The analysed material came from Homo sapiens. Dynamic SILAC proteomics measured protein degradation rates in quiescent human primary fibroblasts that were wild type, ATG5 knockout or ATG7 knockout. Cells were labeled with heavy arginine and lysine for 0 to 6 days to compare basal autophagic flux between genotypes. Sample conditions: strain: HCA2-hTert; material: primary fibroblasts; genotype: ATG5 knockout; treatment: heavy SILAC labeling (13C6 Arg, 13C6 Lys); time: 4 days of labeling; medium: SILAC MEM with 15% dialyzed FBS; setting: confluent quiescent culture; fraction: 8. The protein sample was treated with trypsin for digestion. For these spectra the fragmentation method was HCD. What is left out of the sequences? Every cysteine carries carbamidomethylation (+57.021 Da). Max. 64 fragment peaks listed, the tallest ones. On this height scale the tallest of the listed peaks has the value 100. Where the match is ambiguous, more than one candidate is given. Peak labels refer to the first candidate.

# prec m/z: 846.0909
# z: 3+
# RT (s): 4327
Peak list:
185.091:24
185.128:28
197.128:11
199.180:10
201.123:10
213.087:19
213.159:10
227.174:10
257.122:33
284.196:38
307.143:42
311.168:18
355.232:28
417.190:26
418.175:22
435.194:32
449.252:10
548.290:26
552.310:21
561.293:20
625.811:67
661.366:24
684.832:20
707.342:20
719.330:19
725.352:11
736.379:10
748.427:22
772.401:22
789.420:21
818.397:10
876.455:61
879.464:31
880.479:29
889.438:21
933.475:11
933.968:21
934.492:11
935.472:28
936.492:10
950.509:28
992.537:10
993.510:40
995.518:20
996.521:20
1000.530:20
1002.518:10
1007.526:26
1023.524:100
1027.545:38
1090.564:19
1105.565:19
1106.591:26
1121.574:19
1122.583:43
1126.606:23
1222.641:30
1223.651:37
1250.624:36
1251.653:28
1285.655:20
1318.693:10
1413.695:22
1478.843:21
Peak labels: 307.143 y2, 435.194 y3, 548.290 y4, 661.366 y5, 789.420 y6, 876.455 y7, 1023.524 y8, 1122.583 y9, 1285.655 y10, 449.252 b4, 748.427 b7, 879.464 b8, 950.509 b9, 1007.526 b10, 1121.574 b11, 561.293 b11²⁺, 1250.624 b12, 625.811 b12²⁺, 1413.695 b13, 707.342 b13²⁺, 417.190 y3-H2O, 418.175 y3-NH3, 772.401 y6-NH3, 1105.565 y9-NH3, 284.196 a3, 199.180 internal LL-CO, 201.123 internal SI, 227.174 internal LL, 355.232 internal QLL
Suggested sequence: TPLHVSIMAGNEYVFSQLLQCK via the M+1 peak
Chance of being right: 90%
Formula: C113H179N29O33S2; Intensity explained: 54%; Bond coverage: 15 of 21; Protein: Rabankyrin-5 (ANKFY1, Q9P2R3); Organism: Homo sapiens; Precursor neutral mass: 2535.251 Da (M+1 peak)